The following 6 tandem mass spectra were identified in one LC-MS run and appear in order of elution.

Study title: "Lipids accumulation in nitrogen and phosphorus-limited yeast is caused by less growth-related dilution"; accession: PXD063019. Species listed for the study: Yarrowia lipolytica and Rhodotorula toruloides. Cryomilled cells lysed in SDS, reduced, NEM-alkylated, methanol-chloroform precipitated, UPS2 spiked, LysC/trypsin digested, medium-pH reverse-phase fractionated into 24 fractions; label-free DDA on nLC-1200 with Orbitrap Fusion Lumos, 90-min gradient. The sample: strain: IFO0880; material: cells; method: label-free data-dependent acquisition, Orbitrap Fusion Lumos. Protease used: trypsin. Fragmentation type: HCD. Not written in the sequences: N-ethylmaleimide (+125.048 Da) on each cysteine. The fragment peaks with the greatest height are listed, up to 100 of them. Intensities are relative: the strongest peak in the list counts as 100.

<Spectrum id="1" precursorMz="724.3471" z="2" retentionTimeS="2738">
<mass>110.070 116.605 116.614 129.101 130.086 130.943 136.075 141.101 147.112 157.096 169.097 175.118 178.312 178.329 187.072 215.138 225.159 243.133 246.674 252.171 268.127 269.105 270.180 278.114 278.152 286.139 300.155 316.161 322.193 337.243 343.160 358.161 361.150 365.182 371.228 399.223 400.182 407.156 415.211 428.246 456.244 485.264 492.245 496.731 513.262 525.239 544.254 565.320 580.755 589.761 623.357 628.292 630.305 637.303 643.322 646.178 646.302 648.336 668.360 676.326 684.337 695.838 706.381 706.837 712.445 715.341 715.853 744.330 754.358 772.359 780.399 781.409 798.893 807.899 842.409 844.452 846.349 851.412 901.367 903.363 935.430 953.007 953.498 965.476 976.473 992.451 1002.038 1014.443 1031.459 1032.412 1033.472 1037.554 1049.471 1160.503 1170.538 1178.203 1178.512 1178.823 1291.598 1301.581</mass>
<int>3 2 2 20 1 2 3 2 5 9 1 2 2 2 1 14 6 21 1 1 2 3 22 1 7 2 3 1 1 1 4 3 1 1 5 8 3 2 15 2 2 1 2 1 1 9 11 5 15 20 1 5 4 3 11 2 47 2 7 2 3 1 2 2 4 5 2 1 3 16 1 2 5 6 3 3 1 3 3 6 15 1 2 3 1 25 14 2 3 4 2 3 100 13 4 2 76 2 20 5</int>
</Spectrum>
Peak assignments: {"y1 +K": 147.112, "y2 +M": 278.152, "y3 +H": 415.211, "y4 +E": 544.254, "y5 +V": 643.322, "y6 +E": 772.359, "y7 +Y": 935.430, "y8 +G": 992.451, "y8++": 496.731, "y9 +G": 1049.471, "y9++": 525.239, "y10 +E": 1178.512, "y10++": 589.761, "y11 +I": 1291.598, "y11++": 646.302, "y12++ +V": 695.838, "b2 +GV": 157.096, "b3 +I": 270.180, "b4 +E": 399.223, "b5 +G": 456.244, "b6 +G": 513.262, "b7 +Y": 676.326, "b10 +EVE": 1033.472, "b11 +H": 1170.538, "b12 +M": 1301.581, "y1-NH3": 130.086, "y6-H2O": 754.358, "y9-H2O": 1031.459, "y10-H2O": 1160.503, "y10-H2O++": 580.755, "y11-H2O++": 637.303, "b3-H2O": 252.171, "a2": 129.101, "a4": 371.228, "a7": 648.336, "precursor-H2O++": 715.341, "int(EG)": 187.072, "int(IE-CO)": 215.138, "int(IE)": 243.133, "int(HM)": 269.105, "int(GGY)": 278.114, "int(IEG)": 300.155, "int(EVE)": 358.161, "int(EGGY)": 407.156, "imm(H)": 110.070, "imm(Y)": 136.075}
Sequence: GVIEGGYEVEHMK (prob. 99%)
Neutral mass: 1446.680 Da
Cleavage: one end was not made by the enzyme
Residues the ladder does not order: none

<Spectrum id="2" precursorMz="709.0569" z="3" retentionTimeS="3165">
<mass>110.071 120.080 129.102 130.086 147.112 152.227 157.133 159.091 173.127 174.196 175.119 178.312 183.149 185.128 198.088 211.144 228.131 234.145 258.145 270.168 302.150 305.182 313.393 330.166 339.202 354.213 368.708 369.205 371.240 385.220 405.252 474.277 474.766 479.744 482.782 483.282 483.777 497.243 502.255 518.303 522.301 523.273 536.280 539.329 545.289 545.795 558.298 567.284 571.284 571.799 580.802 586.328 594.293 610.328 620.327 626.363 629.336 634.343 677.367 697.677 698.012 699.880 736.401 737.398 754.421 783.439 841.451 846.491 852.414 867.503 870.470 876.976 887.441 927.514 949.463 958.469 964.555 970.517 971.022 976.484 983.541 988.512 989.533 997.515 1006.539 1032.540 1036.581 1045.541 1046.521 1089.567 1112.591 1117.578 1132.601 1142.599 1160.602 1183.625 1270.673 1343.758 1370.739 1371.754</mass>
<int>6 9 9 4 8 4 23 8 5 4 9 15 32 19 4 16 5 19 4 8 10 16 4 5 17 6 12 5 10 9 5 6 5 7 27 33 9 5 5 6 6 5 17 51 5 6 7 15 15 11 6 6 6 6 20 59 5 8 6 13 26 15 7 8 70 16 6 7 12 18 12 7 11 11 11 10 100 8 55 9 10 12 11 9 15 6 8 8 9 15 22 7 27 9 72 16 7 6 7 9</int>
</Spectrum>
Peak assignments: {"y1 +R": 175.119, "y3 +PV": 371.240, "y5 +PA": 539.329, "y5++": 270.168, "y6 +S": 626.363, "y7 +Q": 754.421, "y8 +I": 867.503, "y9 +P": 964.555, "y9++": 482.782, "y10++ +A": 518.303, "y19++": 970.517, "b2 +LA": 185.128, "b6": 586.328, "b9 +PSA": 841.451, "b10 +F": 988.512, "b11 +T": 1089.567, "b11++": 545.289, "b12 +A": 1160.602, "b12++": 580.802, "b13++ +P": 629.336, "b14 +I": 1370.739, "y3-NH3": 354.213, "y5-NH3": 522.301, "y7-H2O": 736.401, "y7-NH3": 737.398, "y7-H2O++": 368.708, "y7-NH3++": 369.205, "y20-NH3++": 997.515, "b11-H2O++": 536.280, "b12-H2O": 1142.599, "b12-H2O++": 571.799, "b13-H2O++": 620.327, "b14-NH3++": 677.367, "a2": 157.133, "a12": 1132.601, "int(PI-CO)": 183.149, "int(PI)": 211.144, "int(PIQ)": 339.202, "imm(F)": 120.080, "y9++ 13C": 483.282, "b11++ 13C": 545.795, "y19++ 13C": 971.022}
Sequence: LASTGRPSAFTAPIQSPAPVR picked at isotope +1 (prob. 99%)
Neutral mass: 2124.149 Da (M+1 peak)
Residues the ladder does not order: L1-A2, S3-R6, P7-A9, P17-A18, P19-V20

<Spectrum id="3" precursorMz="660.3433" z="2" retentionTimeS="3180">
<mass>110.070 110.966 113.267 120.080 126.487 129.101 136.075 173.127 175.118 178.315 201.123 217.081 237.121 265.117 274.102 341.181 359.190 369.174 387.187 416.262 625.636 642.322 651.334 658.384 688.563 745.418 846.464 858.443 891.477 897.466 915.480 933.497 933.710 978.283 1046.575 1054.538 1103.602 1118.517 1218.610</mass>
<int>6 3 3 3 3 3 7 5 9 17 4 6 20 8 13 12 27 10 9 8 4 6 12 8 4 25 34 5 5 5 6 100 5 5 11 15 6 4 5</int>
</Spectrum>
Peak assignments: {"y1 +R": 175.118, "y3 +LQ": 416.262, "y5 +EL": 658.384, "y6 +S": 745.418, "y7 +T": 846.464, "y8 +S": 933.497, "y9 +I": 1046.575, "y10 +G": 1103.602, "b2 +TN[Deamidated]": 217.081, "b3 +G": 274.102, "b4 +I": 387.187, "y8-H2O": 915.480, "b4-H2O": 369.174, "a4": 359.190, "precursor-H2O++": 651.334, "int(IS-CO)": 173.127, "int(IS)": 201.123}
Sequence: TN[Deamidated]GISTSELLQR (prob. 98%)
Neutral mass: 1318.672 Da
Residues the ladder does not order: T1-N2, E8-L9, L10-Q11

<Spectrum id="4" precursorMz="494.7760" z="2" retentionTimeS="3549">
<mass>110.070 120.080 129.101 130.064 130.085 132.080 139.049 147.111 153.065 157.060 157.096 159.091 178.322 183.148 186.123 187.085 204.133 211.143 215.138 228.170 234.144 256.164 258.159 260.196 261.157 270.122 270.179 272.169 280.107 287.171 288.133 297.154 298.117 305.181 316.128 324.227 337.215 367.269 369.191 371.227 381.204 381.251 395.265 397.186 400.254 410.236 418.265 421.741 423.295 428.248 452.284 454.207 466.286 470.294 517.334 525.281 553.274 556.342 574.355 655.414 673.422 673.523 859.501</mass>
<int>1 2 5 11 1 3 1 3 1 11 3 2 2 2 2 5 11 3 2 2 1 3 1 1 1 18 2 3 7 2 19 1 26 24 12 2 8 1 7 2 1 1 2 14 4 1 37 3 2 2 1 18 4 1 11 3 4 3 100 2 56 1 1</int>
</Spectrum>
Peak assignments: {"y1 +K": 147.111, "y2 +G": 204.133, "y3 +T": 305.181, "y4 +L": 418.265, "y5 +V": 517.334, "y6 +G": 574.355, "y7 +V": 673.422, "y7++": 337.215, "y8 +W": 859.501, "b2 +EW": 316.128, "y1-H2O": 129.101, "y1-NH3": 130.085, "y2-H2O": 186.123, "y3-H2O": 287.171, "y4-H2O": 400.254, "y6-H2O": 556.342, "y7-H2O": 655.414, "y8-NH3++": 421.741, "b2-H2O": 298.117, "b3-H2O": 397.186, "b4-H2O": 454.207, "b5-H2O": 553.274, "a2": 288.133, "int(VG)": 157.096, "int(LT)": 215.138, "int(VGV)": 256.164, "int(GVL)": 270.179, "int(GVLT)": 371.227, "imm(W)": 159.091}
Sequence: EWVGVLTGK (prob. 99%)
Neutral mass: 987.537 Da
Cleavage: one end was not made by the enzyme
Residues the ladder does not order: none

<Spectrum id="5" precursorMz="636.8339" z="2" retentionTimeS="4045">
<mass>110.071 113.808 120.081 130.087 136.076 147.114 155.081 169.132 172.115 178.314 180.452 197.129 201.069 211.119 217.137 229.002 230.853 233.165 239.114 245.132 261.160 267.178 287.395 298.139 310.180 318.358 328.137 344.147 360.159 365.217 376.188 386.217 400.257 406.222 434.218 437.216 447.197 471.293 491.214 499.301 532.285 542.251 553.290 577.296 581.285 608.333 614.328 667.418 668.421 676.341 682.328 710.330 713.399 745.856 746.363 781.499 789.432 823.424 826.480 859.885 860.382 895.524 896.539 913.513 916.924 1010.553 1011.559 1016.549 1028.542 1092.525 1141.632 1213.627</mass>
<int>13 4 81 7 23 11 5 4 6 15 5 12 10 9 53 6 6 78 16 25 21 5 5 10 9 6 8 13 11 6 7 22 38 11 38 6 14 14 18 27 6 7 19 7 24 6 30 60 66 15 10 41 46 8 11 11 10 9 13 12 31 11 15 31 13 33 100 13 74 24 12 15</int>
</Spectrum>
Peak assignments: {"y3 +PNR": 386.217, "y4 +L": 499.301, "y5 +N[Deamidated]": 614.328, "y6 +V": 713.399, "y7 +L": 826.480, "y8 +S": 913.513, "y9 +D": 1028.542, "y10 +L": 1141.632, "b2 +ML": 245.132, "b3 +D": 360.159, "b4 +S": 447.197, "a2": 217.137}
Sequence: MLDSLVN[Deamidated]LPNR (prob. 99%)
Neutral mass: 1271.653 Da
Residues the ladder does not order: P9-R11

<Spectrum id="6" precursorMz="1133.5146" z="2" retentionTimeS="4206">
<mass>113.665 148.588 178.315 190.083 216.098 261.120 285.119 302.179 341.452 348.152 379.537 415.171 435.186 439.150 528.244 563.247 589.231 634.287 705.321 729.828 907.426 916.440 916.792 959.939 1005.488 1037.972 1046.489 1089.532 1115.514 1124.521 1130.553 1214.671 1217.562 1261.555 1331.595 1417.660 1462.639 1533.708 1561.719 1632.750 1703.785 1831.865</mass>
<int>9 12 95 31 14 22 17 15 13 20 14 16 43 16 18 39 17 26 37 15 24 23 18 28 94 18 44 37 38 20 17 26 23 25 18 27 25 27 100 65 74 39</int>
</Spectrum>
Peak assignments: {"y2 +GN": 190.083, "y3 +A": 261.120, "y4 +S": 348.152, "y5 +S": 435.186, "y6 +Q": 563.247, "y7 +A": 634.287, "y8 +A": 705.321, "y13": 1261.555, "y14 +R": 1417.660, "y20++": 1046.489, "b6": 589.231, "b9 +LFR": 1005.488, "b11 +PD": 1217.562, "b12 +N": 1331.595, "b13 +M": 1462.639, "b14 +V": 1561.719, "b15 +A": 1632.750, "b16 +A": 1703.785, "b17 +Q": 1831.865, "b17++": 916.440, "b18++ +S": 959.939, "y20-NH3++": 1037.972, "b17-H2O++": 907.426, "precursor-H2O++": 1124.521, "int(QS)": 216.098}
Sequence: SSPMGELFRPDNMVAAQSSAGN (prob. 99%)
Neutral mass: 2265.015 Da
Cleavage: one end was not made by the enzyme
Residues the ladder does not order: P3-E6, L7-F8, P10-D11, G21-N22